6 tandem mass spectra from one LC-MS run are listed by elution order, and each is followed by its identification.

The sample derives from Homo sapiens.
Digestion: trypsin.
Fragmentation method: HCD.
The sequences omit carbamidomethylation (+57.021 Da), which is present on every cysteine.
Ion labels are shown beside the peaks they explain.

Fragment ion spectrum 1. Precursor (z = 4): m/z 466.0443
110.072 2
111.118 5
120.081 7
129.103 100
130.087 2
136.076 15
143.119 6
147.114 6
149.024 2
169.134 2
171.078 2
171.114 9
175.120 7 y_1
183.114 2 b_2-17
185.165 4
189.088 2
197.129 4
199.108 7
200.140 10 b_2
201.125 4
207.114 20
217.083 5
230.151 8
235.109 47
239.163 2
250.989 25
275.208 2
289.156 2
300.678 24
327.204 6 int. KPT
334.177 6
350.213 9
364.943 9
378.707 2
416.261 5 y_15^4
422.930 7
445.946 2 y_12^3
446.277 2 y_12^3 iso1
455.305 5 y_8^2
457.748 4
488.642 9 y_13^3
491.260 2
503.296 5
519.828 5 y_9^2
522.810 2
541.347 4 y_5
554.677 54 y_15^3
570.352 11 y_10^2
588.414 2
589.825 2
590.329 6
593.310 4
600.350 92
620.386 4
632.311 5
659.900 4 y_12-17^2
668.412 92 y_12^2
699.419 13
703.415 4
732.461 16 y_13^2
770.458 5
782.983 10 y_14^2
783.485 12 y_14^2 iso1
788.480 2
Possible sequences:
1) AKPTKPVTEVLRPVVAR, probability 0.99
Precursor neutral mass: 1860.148 Da

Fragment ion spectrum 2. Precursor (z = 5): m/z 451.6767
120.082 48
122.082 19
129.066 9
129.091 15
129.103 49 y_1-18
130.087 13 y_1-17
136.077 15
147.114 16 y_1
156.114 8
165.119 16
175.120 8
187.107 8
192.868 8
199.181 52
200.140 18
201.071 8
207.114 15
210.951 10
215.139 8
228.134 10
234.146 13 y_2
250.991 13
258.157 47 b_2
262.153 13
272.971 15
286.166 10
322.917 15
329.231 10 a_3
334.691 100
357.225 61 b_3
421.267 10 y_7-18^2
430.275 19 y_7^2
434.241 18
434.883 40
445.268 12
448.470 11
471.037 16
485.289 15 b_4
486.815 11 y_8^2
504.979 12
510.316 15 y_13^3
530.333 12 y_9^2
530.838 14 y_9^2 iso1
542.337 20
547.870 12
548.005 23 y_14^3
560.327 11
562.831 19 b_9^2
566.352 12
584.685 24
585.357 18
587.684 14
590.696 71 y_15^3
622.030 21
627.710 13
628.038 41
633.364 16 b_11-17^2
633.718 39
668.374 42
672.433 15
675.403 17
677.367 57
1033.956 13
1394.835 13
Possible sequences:
1) RTVQQLRLEASIERIKVSK, probability 0.99
Precursor neutral mass: 2253.347 Da

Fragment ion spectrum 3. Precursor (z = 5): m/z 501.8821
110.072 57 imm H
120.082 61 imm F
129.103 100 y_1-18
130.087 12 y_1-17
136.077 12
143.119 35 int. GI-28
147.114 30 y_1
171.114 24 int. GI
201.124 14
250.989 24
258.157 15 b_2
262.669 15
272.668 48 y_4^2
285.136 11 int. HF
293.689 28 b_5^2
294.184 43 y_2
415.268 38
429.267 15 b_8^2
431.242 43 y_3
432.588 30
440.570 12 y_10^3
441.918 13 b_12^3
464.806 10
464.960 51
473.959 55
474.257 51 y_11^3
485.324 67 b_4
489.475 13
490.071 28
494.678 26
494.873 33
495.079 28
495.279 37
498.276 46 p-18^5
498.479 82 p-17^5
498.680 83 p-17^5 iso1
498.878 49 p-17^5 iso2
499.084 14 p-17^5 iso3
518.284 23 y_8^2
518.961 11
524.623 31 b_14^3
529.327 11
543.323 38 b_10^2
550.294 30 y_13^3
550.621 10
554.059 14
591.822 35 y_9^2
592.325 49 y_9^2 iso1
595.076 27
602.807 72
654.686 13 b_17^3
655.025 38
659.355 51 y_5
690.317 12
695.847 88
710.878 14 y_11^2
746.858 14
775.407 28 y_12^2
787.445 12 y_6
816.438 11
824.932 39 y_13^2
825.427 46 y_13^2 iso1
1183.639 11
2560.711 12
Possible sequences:
1) TRVKTTGIVETHFTFKDLHFK, probability 0.99
Precursor neutral mass: 2504.374 Da

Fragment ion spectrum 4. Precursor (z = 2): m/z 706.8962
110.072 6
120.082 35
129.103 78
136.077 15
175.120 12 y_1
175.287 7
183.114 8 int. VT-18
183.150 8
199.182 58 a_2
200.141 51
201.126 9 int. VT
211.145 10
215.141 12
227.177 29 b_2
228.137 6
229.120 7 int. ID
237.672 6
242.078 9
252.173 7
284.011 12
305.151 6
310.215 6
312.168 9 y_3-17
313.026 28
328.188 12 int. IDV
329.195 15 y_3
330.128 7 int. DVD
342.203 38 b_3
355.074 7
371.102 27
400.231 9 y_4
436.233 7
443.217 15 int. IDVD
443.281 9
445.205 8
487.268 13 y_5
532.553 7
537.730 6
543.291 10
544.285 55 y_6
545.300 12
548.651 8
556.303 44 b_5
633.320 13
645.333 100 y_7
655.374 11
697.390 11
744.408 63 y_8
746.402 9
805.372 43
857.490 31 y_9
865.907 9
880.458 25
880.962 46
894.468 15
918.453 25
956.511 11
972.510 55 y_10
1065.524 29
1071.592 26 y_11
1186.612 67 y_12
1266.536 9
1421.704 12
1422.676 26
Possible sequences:
1) IIDVDLVTGSAPGR, probability 0.99
Precursor neutral mass: 1411.778 Da

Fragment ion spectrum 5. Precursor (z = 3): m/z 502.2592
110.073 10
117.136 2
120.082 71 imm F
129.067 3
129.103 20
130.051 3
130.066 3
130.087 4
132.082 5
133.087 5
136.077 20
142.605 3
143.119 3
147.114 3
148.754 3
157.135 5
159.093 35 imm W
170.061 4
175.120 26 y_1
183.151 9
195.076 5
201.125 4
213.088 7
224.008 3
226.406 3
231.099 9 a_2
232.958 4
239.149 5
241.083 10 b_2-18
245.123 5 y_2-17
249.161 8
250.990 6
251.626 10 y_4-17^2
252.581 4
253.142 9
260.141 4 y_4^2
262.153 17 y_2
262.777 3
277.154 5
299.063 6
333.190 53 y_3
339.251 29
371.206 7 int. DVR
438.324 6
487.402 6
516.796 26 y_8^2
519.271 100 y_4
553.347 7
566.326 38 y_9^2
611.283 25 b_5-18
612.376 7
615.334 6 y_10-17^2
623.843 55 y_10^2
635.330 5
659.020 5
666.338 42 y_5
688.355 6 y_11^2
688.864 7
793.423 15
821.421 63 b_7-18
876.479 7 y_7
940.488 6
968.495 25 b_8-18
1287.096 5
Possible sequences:
1) EEDVRPIFWASR, probability 0.99
Precursor neutral mass: 1503.756 Da

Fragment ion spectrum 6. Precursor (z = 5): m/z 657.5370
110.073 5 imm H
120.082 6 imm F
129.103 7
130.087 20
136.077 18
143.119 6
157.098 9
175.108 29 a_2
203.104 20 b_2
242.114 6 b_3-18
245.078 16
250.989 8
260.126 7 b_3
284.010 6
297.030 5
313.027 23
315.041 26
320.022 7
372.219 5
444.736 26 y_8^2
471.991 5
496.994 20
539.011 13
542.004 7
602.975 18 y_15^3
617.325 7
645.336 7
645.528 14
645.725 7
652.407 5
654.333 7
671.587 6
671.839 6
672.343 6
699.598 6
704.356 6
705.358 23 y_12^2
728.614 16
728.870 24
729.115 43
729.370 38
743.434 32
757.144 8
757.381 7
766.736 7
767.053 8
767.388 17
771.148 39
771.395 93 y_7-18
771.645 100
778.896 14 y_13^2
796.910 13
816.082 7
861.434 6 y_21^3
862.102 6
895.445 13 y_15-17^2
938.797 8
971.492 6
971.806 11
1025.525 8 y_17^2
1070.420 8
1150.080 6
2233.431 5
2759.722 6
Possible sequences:
1) TTGIVETHFTFKDLHFKMFDVGGQRSER, probability 0.90
Precursor neutral mass: 3282.649 Da